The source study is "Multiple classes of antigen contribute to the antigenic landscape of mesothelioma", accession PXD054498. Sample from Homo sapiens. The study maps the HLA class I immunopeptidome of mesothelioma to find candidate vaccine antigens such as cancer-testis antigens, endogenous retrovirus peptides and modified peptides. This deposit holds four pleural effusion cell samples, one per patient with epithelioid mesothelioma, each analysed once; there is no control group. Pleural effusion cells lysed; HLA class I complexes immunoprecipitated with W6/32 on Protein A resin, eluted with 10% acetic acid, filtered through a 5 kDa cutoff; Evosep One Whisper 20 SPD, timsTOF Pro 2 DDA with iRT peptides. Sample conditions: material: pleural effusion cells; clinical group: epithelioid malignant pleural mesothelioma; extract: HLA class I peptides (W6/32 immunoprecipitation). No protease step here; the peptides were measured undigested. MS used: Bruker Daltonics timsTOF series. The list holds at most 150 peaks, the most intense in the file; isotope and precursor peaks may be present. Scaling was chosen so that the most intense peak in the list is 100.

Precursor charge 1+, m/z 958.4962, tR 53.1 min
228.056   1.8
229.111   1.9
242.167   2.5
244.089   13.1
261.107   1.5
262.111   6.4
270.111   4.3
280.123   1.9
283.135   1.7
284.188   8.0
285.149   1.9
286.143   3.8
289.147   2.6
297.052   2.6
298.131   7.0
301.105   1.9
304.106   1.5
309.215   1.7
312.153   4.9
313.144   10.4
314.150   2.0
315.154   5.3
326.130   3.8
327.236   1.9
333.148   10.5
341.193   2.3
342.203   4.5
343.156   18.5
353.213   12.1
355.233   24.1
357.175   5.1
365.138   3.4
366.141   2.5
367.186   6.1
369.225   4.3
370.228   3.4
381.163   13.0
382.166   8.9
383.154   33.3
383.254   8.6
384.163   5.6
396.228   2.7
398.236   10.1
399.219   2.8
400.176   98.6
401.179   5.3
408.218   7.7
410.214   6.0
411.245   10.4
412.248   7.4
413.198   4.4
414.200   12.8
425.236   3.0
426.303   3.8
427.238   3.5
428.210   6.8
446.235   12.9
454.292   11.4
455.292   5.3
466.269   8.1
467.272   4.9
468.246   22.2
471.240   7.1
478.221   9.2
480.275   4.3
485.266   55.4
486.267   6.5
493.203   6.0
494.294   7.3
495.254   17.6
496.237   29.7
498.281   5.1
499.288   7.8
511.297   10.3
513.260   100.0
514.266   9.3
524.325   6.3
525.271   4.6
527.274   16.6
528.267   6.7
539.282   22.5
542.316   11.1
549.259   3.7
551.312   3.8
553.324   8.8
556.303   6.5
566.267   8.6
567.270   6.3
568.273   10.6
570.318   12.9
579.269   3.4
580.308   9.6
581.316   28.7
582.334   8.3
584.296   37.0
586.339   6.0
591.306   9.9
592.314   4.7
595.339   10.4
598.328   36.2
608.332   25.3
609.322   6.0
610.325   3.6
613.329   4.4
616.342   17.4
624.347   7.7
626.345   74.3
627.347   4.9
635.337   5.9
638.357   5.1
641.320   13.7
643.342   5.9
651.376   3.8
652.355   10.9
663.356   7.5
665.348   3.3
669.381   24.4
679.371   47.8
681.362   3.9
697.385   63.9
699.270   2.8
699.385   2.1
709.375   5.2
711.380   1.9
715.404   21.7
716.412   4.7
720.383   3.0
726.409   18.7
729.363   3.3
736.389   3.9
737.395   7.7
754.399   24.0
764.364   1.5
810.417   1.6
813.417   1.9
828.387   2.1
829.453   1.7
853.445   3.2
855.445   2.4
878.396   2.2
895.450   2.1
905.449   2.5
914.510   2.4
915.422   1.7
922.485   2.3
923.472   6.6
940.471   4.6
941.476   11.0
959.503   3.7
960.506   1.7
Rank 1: DQVGILAGW
Posterior probability: 99%
Modified residues: none
Theoretical neutral mass: 957.4920 Da
Error: -3.2 ppm
Share of listed intensity explained: 53%
Cleavages seen: 7 of 8
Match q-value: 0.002
Protein match: Protein Smaug homolog 2 (SAMD4B, Q5PRF9)
Residues: 5-13
Neutral mass: 957.489 Da
Labelled peaks: 262.111 is y2, 333.148 is y3, 446.235 is y4, 616.342 is y6, 715.404 is y7, 244.089 is b2, 343.156 is b3, 400.176 is b4, 513.260 is b5, 626.345 is b6, 697.385 is b7, 754.399 is b8, 383.154 is b4-NH3, 495.254 is b5-H2O, 496.237 is b5-NH3, 608.332 is b6-H2O, 609.322 is b6-NH3, 679.371 is b7-H2O, 736.389 is b8-H2O, 485.266 is a5, 669.381 is a7, 726.409 is a8, 940.471 is parent-H2O, 941.476 is parent-NH3, 284.188 is GIL internal, 285.149 is QVG internal, 355.233 is GILA internal, 383.254 is VGIL internal, 398.236 is QVGI internal, 384.163 is b4-NH3 M+1, 401.179 is b4 M+1, 486.267 is a5 M+1, 514.266 is b5 M+1, 610.325 is b6-NH3 M+1, 627.347 is b6 M+1, 716.412 is y7 M+1